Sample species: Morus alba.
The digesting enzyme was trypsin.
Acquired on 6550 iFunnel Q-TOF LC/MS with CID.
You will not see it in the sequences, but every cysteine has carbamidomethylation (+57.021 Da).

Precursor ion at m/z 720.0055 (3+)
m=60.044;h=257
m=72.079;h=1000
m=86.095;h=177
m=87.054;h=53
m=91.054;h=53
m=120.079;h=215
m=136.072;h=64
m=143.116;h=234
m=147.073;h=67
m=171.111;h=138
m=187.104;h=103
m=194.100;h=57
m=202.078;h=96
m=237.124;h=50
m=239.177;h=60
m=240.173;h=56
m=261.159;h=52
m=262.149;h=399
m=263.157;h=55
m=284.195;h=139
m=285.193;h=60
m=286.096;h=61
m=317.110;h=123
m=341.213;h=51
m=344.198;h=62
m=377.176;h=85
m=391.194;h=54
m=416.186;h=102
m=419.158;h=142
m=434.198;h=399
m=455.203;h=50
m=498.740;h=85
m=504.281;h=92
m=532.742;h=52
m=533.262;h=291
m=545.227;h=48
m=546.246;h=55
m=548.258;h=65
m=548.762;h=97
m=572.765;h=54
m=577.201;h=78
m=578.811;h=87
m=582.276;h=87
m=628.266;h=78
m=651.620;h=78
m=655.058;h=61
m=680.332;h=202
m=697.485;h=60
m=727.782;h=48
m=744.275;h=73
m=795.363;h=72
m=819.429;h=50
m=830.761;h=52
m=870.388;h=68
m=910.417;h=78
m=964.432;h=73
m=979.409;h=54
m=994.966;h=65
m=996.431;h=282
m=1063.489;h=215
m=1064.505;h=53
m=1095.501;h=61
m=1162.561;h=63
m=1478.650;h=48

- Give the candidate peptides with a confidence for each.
  1) GILGYTDEDVVSNDFVGDSR [very strong]

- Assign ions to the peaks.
  60.04 (immonium S), 72.08 (immonium V), 86.10 (immonium L/I), 87.05 (immonium N), 120.08 (immonium F), 136.07 (immonium Y), 143.12 (a2), 171.11 (b2), 262.15 (y2), 284.20 (b3), 317.11 (int. SND), 341.21 (b4), 377.18 (y3), 416.19 (y4-H2O), 434.20 (y4), 455.20 (y8++), 504.28 (b5), 533.26 (y5), 548.26 (y10++), 680.33 (y6), 795.36 (y7), 964.43 (b9), 979.41 (y9-NH3), 996.43 (y9), 1063.49 (b10), 1095.50 (y10), 1162.56 (b11), 1478.65 (b14)